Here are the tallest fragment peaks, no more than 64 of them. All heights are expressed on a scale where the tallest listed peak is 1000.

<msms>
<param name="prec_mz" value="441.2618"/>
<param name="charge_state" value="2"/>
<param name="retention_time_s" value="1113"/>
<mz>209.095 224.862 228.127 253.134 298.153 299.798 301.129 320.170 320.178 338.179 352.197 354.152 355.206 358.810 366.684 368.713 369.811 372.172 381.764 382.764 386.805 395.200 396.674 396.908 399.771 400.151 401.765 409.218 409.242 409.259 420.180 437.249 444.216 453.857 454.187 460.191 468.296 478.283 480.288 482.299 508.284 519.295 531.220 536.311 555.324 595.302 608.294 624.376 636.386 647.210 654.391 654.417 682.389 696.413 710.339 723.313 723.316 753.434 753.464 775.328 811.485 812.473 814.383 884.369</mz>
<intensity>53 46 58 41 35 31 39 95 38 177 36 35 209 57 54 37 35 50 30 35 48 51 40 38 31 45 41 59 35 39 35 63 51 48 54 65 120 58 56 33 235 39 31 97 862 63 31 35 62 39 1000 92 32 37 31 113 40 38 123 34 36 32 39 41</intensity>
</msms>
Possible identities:
1. AGVVSLHAK (99%)
Mass error: -4.5 ppm
Share of listed intensity explained: 50%
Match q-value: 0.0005
Source protein: DNA-directed RNA polymerase subunit beta' (rpoC, Q9AAU1)
Cleavage: one end was not made by the enzyme
Fragment annotation: {"y3": 355.21, "y4": 468.30, "y5": 555.32, "y6": 654.39, "y7": 753.46, "y3-NH3": 338.18, "y6-H2O": 636.39, "int(SLHA)": 409.22, "int(VSLH)": 437.25}

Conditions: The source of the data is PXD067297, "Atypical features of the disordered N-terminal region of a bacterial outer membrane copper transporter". Sample species: Caulobacter vibrioides NA1000. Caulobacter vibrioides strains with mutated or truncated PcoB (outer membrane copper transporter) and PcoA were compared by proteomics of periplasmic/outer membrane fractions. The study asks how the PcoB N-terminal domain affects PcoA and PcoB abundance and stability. Conditions of this sample: strain: NA1000; medium: PYE. Protease for the digest: trypsin. Spectrometer: timsTOF Pro.